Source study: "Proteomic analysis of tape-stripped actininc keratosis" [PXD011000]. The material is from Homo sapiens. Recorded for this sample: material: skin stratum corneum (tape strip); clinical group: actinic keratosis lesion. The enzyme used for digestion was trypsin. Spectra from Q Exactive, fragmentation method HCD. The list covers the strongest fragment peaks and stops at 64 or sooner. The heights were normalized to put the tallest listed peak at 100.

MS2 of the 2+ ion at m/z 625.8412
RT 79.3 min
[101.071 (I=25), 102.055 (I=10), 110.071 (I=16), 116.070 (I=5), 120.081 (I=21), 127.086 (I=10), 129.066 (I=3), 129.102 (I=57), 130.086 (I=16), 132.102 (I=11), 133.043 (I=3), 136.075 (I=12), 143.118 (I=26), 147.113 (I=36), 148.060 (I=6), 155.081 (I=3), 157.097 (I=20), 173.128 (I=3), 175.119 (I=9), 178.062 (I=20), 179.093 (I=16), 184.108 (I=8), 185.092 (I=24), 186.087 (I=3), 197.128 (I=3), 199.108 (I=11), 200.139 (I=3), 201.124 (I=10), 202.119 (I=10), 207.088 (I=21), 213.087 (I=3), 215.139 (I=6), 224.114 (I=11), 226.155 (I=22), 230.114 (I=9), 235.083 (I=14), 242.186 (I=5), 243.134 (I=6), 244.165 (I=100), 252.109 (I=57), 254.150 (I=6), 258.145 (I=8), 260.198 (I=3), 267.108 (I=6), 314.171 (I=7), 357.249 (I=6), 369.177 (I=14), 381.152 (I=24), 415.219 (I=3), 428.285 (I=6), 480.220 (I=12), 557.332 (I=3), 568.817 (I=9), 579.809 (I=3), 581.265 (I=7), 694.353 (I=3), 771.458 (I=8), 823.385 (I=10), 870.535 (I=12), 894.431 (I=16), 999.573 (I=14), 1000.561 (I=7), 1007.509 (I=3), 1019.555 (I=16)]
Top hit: [+57.0215]-GHEVTLEALPK
Estimated confidence: favoured
Alternative assignments: GH[+57.0215]EVTLEALPK (outside chance)
The site of the modification is ambiguous.
Organism: Homo sapiens
Observed mass: 1249.668 Da
Marked peaks under the best match: 102.055 E immonium | 110.071 H immonium | 129.102 y1-H2O+ | 130.086 y1-NH3+ | 147.113 y1+ | 173.128 int(VT-CO) | 197.128 int(TL-H2O) | 201.124 int(VT) | 215.139 int(TL) | 224.114 a2+ | 226.155 y2-H2O+ | 243.134 int(LE) | 244.165 y2+ | 252.109 b2+ | 267.108 int(HE) | 314.171 int(LEA) | 357.249 y3+ | 381.152 b3+ | 415.219 int(TLEA) | 428.285 y4+ | 480.220 b4+ | 557.332 y5+ | 568.817 y10++ | 581.265 b5+ | 694.353 b6+ | 771.458 y7+ | 823.385 b7+ | 870.535 y8+ | 894.431 b8+ | 999.573 y9+ | 1007.509 b9+